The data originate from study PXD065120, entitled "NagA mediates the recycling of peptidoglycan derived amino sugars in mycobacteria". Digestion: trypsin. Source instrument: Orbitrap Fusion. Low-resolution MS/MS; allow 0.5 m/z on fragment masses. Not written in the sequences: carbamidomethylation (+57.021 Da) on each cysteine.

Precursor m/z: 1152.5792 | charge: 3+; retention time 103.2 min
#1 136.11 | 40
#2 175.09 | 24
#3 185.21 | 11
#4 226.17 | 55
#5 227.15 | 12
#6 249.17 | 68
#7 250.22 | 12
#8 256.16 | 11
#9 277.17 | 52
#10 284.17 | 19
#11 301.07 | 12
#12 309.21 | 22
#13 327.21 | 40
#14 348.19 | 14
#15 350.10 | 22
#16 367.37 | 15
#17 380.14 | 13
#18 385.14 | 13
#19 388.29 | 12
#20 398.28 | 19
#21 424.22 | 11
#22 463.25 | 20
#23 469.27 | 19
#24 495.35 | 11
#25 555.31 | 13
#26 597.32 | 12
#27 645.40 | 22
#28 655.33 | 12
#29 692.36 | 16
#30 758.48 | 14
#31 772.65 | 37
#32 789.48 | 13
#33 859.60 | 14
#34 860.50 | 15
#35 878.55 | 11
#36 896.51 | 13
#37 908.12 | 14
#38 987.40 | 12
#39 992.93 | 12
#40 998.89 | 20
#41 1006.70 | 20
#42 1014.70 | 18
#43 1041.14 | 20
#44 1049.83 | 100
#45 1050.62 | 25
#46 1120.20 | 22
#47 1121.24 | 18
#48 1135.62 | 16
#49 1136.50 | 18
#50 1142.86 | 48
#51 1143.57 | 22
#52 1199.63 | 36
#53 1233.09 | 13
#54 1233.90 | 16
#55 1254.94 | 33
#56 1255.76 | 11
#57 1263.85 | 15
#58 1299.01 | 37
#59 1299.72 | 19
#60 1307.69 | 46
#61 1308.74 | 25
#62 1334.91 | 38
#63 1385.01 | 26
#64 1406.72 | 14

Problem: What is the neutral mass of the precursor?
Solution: Multiplying (m/z − 1.00728) by 3 gives a neutral mass of 3454.716 Da.

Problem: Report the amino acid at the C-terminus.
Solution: R, that is, arginine.

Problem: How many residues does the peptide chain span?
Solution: Peptide length = 32 residues.

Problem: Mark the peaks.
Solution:
  175.09 y1
  388.29 y3
  645.40 y6
  758.48 y7
  859.60 y8
  1006.70 y9
  1135.62 y10
  1307.69 y12
  1406.72 y13
  772.65 y14^2
  908.12 y17^2
  1049.83 y19^2
  1142.86 y21^2
  1385.01 y26^2
  277.17 b2
  348.19 b3
  463.25 b4
  789.48 b7
  860.50 b8
  256.16 y2-H2O
  249.17 a2
  1299.01 y24^2 or b24^2
  136.11 imm(Y)
  1308.74 y12 M+1

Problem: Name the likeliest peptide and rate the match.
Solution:
1) LYADPQTAAQLGEPWTAVHVGDEFTIGSINVR - firm, 99%

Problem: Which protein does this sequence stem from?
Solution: Beta-lactamase-like protein (MSMEI_5676, I7GEX7), residues 124 to 155; the same sequence is also encoded elsewhere (other genes: 1).

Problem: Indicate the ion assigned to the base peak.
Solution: You are looking at y19^2 at m/z 1049.83, which corresponds to the last 19 residues (PWTAVHVGDEFTIGSINVR), charge 2+.